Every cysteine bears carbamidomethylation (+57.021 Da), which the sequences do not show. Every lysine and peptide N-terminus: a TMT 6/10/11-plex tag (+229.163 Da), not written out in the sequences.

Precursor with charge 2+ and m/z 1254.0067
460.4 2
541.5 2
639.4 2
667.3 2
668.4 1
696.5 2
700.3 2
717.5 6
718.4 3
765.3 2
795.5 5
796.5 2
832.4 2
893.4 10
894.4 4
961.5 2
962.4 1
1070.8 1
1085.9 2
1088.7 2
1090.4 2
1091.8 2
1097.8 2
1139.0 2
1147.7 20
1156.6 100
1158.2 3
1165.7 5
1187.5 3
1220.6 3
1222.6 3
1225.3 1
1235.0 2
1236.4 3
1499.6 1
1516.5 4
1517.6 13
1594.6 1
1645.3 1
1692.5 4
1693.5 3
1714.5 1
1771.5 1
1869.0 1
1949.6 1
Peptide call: LS[Phospho]EGS[Phospho]QPAEEEEDQETPSR
Reliability: very likely
Calculated monoisotopic mass: 2505.9989 Da
Precursor error: -0.0 ppm
Matched intensity: 19%
Bond coverage: 5 of 18
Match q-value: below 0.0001
Taxon: Homo sapiens
Stretches of unproven order: L1-Q6, P7-E11, Q14-E15, T16-R19
Labelled peaks: y4 at 460.4 | y6 at 717.5 | y7 at 832.4 | y8 at 961.5 | y13 at 1516.5 | b3-H3PO4 at 541.5 | b5-H3PO4 at 765.3 | b6-H3PO4 at 893.4 | b13-H3PO4 at 1692.5 | y6 isotope at 718.4 | b6-H3PO4 isotope at 894.4 | y8 isotope at 962.4 | b13-H3PO4 isotope at 1693.5

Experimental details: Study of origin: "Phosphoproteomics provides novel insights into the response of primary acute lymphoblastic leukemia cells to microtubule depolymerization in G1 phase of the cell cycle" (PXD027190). The sample analysed here came from Homo sapiens. The peptides result from digestion with trypsin. Which instrument? Orbitrap Fusion Lumos. Fragment masses are of low resolution, good to about 0.5 m/z.